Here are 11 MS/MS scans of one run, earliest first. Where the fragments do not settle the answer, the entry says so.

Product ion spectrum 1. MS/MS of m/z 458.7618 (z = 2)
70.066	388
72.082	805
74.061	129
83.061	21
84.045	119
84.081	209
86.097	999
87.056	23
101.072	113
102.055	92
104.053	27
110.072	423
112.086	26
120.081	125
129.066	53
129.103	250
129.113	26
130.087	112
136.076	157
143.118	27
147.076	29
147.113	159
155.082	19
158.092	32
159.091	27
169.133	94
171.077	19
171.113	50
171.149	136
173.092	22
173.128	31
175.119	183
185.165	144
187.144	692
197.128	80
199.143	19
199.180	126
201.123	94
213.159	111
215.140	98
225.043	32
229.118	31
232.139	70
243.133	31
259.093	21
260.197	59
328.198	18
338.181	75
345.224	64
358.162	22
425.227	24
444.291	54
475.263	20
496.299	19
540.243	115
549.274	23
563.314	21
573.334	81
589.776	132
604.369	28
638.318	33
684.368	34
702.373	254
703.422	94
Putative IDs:
- TIEEVIGR | 0.99
Intensity explained: 57%; Stretches of unproven order: T1-I2
Annotated peaks: 72.082 immonium V, 74.061 a1, 84.045 immonium E-H2O, 86.097 immonium L/I, 102.055 immonium E, 112.086 immonium R-NH3, 129.113 immonium R, 143.118 int. IG-CO, 158.092 y1-NH3, 171.113 int. IG, 175.119 y1, 185.165 int. VI-CO, 187.144 a2, 197.128 b2-H2O, 201.123 int. EV-CO, 213.159 int. VI, 215.140 b2, 229.118 int. EV, 232.139 y2, 243.133 int. IE, 259.093 int. EE, 328.198 y3-NH3, 345.224 y3, 358.162 int. EEV, 444.291 y4, 573.334 y5, 684.368 y6-H2O, 702.373 y6

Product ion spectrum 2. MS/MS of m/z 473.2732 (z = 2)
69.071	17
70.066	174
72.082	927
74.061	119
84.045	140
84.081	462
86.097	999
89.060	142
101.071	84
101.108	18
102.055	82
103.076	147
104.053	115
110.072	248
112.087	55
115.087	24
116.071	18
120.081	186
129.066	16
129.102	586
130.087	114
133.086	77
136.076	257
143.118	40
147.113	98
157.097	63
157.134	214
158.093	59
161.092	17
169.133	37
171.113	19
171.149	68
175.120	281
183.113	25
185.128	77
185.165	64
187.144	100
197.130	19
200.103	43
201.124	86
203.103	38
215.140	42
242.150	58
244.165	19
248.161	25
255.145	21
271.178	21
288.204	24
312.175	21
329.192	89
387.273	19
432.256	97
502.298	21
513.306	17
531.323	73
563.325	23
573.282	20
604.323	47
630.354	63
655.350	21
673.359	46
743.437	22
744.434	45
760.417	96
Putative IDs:
- TTIQDVLR | 0.99
Intensity explained: 39%; Stretches of unproven order: none
Annotated peaks: 72.082 immonium V, 74.061 a1, 84.045 immonium Q-NH3, 86.097 immonium L/I, 101.071 immonium Q, 112.087 immonium R-NH3, 158.093 y1-NH3, 175.120 y1, 203.103 b2, 271.178 y2-NH3, 288.204 y2, 387.273 y3, 502.298 y4, 630.354 y5, 743.437 y6

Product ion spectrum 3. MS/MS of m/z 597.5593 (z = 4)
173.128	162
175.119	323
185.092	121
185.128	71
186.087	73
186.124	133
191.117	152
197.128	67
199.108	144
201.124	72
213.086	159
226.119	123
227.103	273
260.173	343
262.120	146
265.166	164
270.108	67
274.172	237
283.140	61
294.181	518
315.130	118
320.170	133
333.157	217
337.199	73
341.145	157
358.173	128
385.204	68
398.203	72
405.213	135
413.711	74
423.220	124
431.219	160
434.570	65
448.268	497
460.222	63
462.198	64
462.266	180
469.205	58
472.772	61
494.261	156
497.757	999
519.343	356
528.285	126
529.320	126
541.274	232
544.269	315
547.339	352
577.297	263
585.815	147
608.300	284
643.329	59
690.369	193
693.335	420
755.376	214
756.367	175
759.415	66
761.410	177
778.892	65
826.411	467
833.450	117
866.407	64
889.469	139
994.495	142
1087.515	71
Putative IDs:
- HGSARPSPAPEPSGGLGAALDSSLR | 0.90
Intensity explained: 22%; Stretches of unproven order: H1-S7, P8-A9, P12-L16, G17-A18, S22-L24
Annotated peaks: 175.119 y1, 320.170 b10 3+, 431.219 b9 2+, 462.266 y4, 544.269 b11 2+, 577.297 y5, 690.369 y6, 693.335 b7, 755.376 y16-NH3 2+, 761.410 y7, 889.469 y9, 1087.515 b11

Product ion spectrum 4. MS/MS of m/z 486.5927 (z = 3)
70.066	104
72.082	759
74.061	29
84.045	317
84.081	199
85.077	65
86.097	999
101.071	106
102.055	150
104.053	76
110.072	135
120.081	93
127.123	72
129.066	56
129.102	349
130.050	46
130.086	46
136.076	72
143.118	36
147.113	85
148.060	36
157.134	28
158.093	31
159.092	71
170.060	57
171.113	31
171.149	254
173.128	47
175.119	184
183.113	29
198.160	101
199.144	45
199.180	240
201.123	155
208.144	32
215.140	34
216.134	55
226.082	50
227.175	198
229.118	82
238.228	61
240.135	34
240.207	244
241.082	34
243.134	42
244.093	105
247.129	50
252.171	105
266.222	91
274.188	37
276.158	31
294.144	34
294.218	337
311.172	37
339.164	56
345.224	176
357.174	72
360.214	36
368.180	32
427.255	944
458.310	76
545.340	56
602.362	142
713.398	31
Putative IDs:
- ENLLEEQGSIAVR | 0.99
Intensity explained: 40%; Stretches of unproven order: E1-N2, L4-Q7
Annotated peaks: 72.082 immonium V, 84.045 immonium E-H2O, 86.097 immonium L/I, 101.071 immonium Q, 102.055 a1, 158.093 y1-NH3, 175.119 y1, 226.082 b2-H2O, 244.093 b2, 274.188 y2, 339.164 b3-H2O, 345.224 y3, 357.174 b3, 458.310 y4, 545.340 y5, 602.362 y6, 713.398 y7-NH3

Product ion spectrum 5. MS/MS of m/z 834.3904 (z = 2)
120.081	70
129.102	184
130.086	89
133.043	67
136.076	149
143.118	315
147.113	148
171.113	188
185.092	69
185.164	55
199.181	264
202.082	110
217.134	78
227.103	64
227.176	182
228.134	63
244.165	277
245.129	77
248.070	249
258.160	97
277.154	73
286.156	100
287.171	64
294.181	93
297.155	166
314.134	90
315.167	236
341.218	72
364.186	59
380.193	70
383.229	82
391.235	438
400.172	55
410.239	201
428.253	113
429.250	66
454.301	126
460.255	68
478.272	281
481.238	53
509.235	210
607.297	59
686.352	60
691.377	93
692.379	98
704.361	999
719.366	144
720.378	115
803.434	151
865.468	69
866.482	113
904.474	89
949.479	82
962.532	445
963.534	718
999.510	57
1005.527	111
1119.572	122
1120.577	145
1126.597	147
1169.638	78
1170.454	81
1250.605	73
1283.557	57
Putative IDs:
- GISC[Carbamidomethyl]MNTTVPESPFK | 0.99
Intensity explained: 41%; Stretches of unproven order: G1-I2, S3-C4, P10-E11
Annotated peaks: 120.081 immonium F, 129.102 y1-H2O, 130.086 y1-NH3, 133.043 immonium C(cam), 143.118 a2, 147.113 y1, 171.113 b2, 277.154 y2-NH3, 294.181 y2, 314.134 int. PES, 391.235 y3, 400.172 b4-H2O, 460.255 y4-H2O, 478.272 y4, 686.352 y6-H2O, 704.361 y6, 803.434 y7, 904.474 y8, 1005.527 y9, 1119.572 y10, 1120.577 y10 isotope, 1250.605 y11
Likely co-fragmented peptide: LINSLYPPGQEPIPK [z=2] - 227.176 b2, 244.165 y2, 341.218 b3, 428.253 b4, 454.301 y4, 962.532 y9

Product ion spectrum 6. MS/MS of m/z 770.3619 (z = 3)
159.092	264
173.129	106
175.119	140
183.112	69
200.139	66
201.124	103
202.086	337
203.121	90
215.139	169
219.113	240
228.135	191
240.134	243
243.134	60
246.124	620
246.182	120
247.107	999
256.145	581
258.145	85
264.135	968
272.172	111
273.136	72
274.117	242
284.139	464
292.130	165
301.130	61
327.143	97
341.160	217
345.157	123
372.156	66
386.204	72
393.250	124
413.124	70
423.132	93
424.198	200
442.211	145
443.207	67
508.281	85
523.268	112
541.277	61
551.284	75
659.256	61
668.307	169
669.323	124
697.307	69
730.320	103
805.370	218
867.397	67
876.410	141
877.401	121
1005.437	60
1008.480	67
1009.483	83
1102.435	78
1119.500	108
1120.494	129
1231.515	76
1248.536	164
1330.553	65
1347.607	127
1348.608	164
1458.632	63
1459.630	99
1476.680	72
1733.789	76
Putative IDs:
- VMTEPAAVSEQSATQDLFQEK | 0.60
Annotated peaks: 203.121 a2, 258.145 y2-H2O, 386.204 y3-H2O, 551.284 y4, 876.410 y16 2+, 1008.480 y8, 1009.483 y8 isotope

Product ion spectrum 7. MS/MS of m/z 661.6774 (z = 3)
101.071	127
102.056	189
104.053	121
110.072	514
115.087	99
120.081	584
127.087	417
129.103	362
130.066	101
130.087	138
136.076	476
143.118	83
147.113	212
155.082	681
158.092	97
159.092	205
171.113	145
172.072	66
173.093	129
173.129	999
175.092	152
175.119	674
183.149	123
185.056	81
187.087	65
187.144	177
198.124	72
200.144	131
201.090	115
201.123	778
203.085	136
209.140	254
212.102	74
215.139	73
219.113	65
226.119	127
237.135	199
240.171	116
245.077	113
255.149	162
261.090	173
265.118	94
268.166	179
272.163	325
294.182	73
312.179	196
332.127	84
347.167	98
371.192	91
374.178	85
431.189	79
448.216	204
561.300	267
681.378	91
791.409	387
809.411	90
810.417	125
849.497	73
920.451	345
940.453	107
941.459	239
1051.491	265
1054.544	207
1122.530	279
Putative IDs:
- WLPQQNAAHFLLSTNDK | 0.60
Annotated peaks: 101.071 immonium Q, 110.072 immonium H, 120.081 immonium F, 129.103 y1-H2O, 130.087 y1-NH3, 147.113 y1, 159.092 immonium W

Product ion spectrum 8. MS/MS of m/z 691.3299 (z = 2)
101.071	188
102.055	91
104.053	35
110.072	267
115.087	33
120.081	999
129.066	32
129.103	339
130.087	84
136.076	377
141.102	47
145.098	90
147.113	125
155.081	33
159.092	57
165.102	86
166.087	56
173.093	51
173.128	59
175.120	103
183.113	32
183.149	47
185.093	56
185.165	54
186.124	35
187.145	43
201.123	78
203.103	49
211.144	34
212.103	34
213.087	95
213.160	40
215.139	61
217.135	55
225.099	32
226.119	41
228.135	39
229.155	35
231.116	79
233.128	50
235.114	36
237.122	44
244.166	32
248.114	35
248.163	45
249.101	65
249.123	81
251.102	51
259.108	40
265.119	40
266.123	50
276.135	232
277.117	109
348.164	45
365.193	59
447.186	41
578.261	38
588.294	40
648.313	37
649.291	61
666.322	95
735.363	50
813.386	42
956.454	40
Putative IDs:
- QHVTEAFQFQF | 0.99
Intensity explained: 44%; Stretches of unproven order: Q1-H2, T4-A6, Q8-Q10
Annotated peaks: 101.071 a1, 102.055 immonium E, 110.072 immonium H, 120.081 immonium F, 166.087 y1, 248.114 b2-H2O, 249.101 b2-NH3, 266.123 b2, 276.135 y2-H2O, 277.117 y2-NH3, 348.164 b3-NH3, 365.193 b3, 578.261 b5-NH3, 648.313 b6-H2O, 649.291 b6-NH3, 666.322 b6, 813.386 b7

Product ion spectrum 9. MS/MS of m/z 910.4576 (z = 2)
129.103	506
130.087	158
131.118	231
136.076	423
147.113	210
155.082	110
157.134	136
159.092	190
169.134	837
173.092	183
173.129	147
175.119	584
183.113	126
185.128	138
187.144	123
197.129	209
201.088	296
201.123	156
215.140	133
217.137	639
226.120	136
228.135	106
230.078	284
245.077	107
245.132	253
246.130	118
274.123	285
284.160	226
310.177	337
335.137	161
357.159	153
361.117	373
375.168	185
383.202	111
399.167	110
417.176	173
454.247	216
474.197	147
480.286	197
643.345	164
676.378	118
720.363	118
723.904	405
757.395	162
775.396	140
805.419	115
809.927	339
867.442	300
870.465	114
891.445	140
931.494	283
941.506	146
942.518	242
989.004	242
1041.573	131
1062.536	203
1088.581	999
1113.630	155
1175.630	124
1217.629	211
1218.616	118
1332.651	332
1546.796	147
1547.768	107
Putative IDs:
- LC[Carbamidomethyl]TLDEPASLATMIER | 0.90
Intensity explained: 21%; Stretches of unproven order: L1-C2, P7-L10, A11-E15
Annotated peaks: 175.119 y1, 246.130 a2, 274.123 b2, 357.159 b3-H2O, 375.168 b3, 720.363 y6, 1088.581 y10, 1217.629 y11, 1332.651 y12, 1546.796 y14
Likely co-fragmented peptide: LMNDMTAVALNYGIYK [z=2] - 147.113 y1, 245.132 b2, 310.177 y2, 480.286 y4, 643.345 y5, 757.395 y6, 941.506 y8

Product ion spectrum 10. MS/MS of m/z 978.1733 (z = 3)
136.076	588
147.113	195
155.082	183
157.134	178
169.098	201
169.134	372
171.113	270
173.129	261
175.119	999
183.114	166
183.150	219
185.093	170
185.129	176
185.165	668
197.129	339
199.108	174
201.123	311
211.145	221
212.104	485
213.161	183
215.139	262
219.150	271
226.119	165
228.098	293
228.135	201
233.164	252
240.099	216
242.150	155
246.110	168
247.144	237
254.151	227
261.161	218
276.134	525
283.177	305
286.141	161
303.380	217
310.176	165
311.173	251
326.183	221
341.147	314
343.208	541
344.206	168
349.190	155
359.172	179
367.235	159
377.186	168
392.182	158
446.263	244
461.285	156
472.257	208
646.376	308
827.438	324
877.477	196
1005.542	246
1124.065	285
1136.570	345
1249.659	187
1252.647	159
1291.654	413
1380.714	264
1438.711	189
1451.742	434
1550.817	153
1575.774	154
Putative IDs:
- AGFITPVPGGVGPMTVAMLMQSTVESAKR | 0.90
Intensity explained: 29%; Stretches of unproven order: A1-F3, I4-V7, P8-T15, S22-E25, S26-K28
Annotated peaks: 175.119 y1, 212.104 int. PGG, 254.151 int. VPG, 276.134 b3, 311.173 int. VPGG, 461.285 y4, 472.257 b5-H2O, 877.477 y8, 1005.542 y9, 1124.065 y22 2+, 1136.570 y10, 1249.659 y11, 1380.714 y12, 1451.742 y13, 1550.817 y14

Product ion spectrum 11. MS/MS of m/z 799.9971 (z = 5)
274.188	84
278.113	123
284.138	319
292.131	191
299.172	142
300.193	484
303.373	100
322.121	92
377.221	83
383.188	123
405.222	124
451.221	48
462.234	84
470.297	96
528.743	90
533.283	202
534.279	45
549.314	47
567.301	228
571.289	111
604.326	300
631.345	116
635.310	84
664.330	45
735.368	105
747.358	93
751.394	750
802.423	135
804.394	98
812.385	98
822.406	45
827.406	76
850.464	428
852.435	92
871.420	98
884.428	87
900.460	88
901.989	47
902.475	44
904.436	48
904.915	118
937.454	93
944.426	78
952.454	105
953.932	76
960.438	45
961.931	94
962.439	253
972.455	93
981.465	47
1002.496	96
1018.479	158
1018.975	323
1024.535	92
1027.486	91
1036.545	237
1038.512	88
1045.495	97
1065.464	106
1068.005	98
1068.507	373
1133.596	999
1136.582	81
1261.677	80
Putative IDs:
- SLVIGLQYAGIPSVNSLHSVYNFC[Carbamidomethyl]DKPWVFAQMVR | 0.90
Intensity explained: 53%; Stretches of unproven order: S1-V3, I4-G5, L6-D25, V34-R35
Annotated peaks: 274.188 y2, 278.113 int. YN, 284.138 int. PW, 292.131 int. QY, 299.172 int. GLQ, 300.193 b3, 405.222 y3, 462.234 int. GLQY, 470.297 b5, 533.283 y4, 567.301 y9 2+, 604.326 y5, 631.345 y10 2+, 751.394 y6, 850.464 y7, 972.455 y15-NH3 2+, 1036.545 y8, 1133.596 y9, 1261.677 y10

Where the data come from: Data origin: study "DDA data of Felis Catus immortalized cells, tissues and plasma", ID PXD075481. This one is from Felis catus. Protein cleavage by trypsin. These are HCD spectra acquired on Q Exactive HF.